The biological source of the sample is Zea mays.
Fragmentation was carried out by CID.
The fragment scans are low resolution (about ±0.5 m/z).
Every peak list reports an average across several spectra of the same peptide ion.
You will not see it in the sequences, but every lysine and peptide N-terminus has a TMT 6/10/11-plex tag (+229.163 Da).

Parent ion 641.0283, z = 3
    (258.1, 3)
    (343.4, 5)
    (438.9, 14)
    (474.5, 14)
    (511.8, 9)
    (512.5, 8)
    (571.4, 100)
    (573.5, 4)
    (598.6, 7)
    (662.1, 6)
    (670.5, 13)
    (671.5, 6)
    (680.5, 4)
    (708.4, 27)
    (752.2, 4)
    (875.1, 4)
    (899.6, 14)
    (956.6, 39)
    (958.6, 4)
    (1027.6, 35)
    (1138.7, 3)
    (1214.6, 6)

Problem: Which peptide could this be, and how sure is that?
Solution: ILDHGEAGDNVGLLLR, very high

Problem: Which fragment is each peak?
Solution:
y5 or b3 571.4
y9 956.6
y10 1027.6
b4 708.4
b6-18^2 438.9
b7-18^2 474.5
y8 899.6
y6 670.5
b8^2 511.8
y12-18^2 598.6
y6+i 671.5
b1 343.4
b13-18^2 752.2
a4 680.5
y11-18 1138.7

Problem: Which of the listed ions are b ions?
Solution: b1, b4 and b8.